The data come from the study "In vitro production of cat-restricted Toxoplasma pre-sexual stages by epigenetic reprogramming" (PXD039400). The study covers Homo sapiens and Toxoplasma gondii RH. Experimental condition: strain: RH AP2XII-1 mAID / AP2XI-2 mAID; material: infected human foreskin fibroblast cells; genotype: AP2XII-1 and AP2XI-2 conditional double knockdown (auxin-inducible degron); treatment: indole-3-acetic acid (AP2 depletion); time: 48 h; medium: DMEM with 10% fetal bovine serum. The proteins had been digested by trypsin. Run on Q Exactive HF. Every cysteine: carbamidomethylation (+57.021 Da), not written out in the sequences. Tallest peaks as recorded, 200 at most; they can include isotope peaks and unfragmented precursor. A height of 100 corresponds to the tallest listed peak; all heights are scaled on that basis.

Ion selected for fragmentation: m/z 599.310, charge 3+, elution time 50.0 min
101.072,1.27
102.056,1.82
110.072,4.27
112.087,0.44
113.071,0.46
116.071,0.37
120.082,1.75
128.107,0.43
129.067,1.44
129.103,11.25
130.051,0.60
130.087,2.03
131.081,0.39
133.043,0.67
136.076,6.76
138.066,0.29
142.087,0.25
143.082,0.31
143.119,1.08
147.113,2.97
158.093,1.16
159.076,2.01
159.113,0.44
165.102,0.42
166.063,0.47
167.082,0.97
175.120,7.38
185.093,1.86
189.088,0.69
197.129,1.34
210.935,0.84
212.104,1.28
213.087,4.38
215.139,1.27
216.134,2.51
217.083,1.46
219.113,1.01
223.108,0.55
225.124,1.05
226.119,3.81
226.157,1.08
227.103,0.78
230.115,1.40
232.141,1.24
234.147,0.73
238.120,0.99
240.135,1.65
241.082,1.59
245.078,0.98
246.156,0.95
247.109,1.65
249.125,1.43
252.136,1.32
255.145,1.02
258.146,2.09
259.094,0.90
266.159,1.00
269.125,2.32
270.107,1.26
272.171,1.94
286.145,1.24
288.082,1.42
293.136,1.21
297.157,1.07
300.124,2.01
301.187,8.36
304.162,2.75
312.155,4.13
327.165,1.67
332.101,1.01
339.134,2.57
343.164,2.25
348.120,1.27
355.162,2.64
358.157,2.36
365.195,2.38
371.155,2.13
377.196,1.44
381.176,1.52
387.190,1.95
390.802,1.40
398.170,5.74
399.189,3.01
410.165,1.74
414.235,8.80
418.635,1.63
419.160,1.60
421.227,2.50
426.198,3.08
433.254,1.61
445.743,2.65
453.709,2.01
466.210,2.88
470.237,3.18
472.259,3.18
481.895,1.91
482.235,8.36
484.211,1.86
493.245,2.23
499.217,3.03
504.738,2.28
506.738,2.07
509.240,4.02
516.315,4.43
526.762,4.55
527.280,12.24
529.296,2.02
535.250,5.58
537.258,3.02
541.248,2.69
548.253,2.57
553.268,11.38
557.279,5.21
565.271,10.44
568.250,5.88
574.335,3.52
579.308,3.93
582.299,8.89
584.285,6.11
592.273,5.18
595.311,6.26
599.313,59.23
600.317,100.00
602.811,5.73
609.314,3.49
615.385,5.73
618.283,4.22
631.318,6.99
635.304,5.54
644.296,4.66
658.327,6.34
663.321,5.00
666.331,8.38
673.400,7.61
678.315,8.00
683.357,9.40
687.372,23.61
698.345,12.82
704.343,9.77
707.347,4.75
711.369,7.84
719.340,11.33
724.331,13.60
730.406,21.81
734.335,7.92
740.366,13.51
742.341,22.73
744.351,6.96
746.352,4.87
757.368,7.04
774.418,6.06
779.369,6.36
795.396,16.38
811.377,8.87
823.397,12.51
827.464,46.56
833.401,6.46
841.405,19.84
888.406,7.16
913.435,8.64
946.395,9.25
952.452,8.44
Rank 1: TPGNQSVGVEPDVSKPGK - fairly confident, 90%
Mods: none
Formula: C76H126N22O28
Calculated mass: 1794.9112 Da
Bonds covered: 6 of 17
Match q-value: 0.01
Protein match: SAG-related sequence protein SRS48Q (TGRH88_038580, A0A7J6JXL1)
Protein positions: 156-173
Measured neutral mass: 1794.908 Da
Fragment annotation:
| m/z | ion |
|---|---|
| 101.072 | imm(Q) |
| 102.056 | imm(E) |
| 129.103 | y1-H2O |
| 130.087 | y1-NH3 |
| 147.113 | y1 |
| 238.120 | b3-H2O |
| 269.125 | int(PGN) |
| 301.187 | y3 |
| 312.155 | int(PDV) |
| 399.189 | int(PDVS) |
| 414.235 | y8²⁺ |
| 516.315 | y5 |
| 527.280 | int(PDVSK) |
| 599.313 | parent³⁺ |
| 615.385 | y6 |
| 724.331 | b8-NH3 |
| 730.406 | y7 |
| 823.397 | b9-NH3 |
| 827.464 | y8 |